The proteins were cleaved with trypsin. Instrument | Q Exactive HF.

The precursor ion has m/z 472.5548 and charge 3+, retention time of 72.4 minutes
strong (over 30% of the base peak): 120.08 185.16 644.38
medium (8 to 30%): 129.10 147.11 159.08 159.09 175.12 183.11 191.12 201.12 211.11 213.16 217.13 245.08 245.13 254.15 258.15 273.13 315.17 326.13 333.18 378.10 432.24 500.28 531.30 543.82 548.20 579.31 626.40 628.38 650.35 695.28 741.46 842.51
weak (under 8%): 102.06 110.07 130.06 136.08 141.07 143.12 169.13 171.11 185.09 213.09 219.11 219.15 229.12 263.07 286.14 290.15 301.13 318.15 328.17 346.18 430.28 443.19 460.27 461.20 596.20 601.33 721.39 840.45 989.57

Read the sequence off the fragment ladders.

With m/z 472.5548 and charge 3+, the precursor has a neutral mass of 1414.643 Da.

y series, reading in from the C-terminus, initial value water plus a proton (19.018):
y1 147.11: +128.09 = K
y2 333.18: +186.07 = E(+57.02)
y3 432.24: +99.06 = V
y4 579.31: +147.07 = F
y5 650.35: +71.04 = A
y6 721.39: +71.04 = A
MH+ exceeds the last y ion by 694.26, corresponding to a stretch that the mass alone does not identify

Take a proton (1.007) as the start and read the b series from the N-terminus:
b2 171.11: +170.10 = a gap, perhaps A + V, or G + L/I
b3 318.15: +147.04 = M(+15.99)
b5 548.20: +230.05 = possibly D + D
b6 695.28: +147.08 = F

These singly charged ions give only part of the sequence: (170.10 Da)M[+15.9949](230.05 Da)FAAFVE[+57.0215]K.

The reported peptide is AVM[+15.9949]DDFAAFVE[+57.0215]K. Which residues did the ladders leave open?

Gap 170.10 -> AV (170.106)
Gap 230.05 -> DD (230.054)
Its calculated mass is 1414.644 Da, and the precursor gives 1414.643.

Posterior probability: 0.90
Explained peaks: 120.08 [imm(F)], 129.10 [y1-H2O+], 143.12 [a2+], 147.11 [y1+], 171.11 [b2+], 254.15 [b3-CH4SO+], 290.15 [a3+], 315.17 [y2-H2O+], 318.15 [b3+], 333.18 [y2+], 378.10 [M[+15.9949]DD internal], 432.24 [y3+], 548.20 [b5+], 579.31 [y4+], 650.35 [y5+], 695.28 [b6+], 721.39 [y6+]